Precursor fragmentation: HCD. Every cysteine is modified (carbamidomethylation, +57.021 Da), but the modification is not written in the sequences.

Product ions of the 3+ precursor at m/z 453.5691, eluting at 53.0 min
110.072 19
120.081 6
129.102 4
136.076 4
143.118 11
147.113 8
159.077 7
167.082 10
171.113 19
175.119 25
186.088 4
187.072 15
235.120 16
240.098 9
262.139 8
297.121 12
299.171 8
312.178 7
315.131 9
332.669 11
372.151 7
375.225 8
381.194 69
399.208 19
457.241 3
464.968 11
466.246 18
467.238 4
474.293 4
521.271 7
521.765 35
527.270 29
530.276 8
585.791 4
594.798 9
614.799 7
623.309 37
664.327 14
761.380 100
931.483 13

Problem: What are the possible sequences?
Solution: LGEQGLPHQSHR
ID confidence: very strong
Close rivals: none close

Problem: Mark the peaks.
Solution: y1 175.119, y2 312.178, y3 399.208, y4 527.270, y5 664.327, y5²⁺ 332.669, y6 761.380, y6²⁺ 381.194, y8 931.483, y8²⁺ 466.246, y9²⁺ 530.276, y10²⁺ 594.798, y11²⁺ 623.309, b2 171.113, y8-H2O²⁺ 457.241, y9-H2O²⁺ 521.271, y9-NH3²⁺ 521.765, y10-H2O²⁺ 585.791, y11-NH3²⁺ 614.799, a2 143.118, internal GE-CO 159.077, internal QG 186.088, internal GE 187.072, internal PH 235.120, internal GEQ-H2O 297.121, internal QGL 299.171, internal GEQ 315.131, internal GEQG 372.151, immonium H 110.072